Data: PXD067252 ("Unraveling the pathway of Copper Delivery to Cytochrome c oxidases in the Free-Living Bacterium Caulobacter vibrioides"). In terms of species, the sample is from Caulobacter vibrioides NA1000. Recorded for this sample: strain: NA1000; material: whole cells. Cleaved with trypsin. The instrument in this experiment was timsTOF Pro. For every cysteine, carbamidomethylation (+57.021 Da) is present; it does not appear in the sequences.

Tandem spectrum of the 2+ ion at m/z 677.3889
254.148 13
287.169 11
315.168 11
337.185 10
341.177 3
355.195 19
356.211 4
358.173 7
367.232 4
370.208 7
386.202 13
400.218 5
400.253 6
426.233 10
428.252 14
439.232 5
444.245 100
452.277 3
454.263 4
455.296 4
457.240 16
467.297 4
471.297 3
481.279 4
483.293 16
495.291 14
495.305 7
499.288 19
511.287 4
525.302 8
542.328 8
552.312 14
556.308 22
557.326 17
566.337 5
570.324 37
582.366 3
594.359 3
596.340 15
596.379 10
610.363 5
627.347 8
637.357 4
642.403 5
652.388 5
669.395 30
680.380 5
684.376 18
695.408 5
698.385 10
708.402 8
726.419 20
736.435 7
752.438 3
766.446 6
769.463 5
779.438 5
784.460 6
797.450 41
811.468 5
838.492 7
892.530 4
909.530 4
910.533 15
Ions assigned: 254.148 PGV internal; 287.169 a4; 315.168 b4; 355.195 PGVT internal; 367.232 LPGV internal; 400.253 a5; 426.233 y5-H2O; 428.252 b5; 444.245 y5; 481.279 b6-H2O; 499.288 b6; 542.328 a7; 552.312 b7-H2O; 557.326 y6; 570.324 b7; 610.363 y7-H2O; 669.395 b8; 708.402 b9-H2O; 726.419 b9; 766.446 y9-H2O; 779.438 b10-H2O; 784.460 y9; 797.450 b10; 892.530 b11-H2O; 910.533 b11
Best candidate: SGAVIAAVGALPGVTA (99%)
Modified residues: none; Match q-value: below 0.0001; Source protein: Histidine ammonia-lyase (hutH, B8H2S1); Residues: 498-513; Protein's organism: Caulobacter vibrioides; Observed mass: 1352.763 Da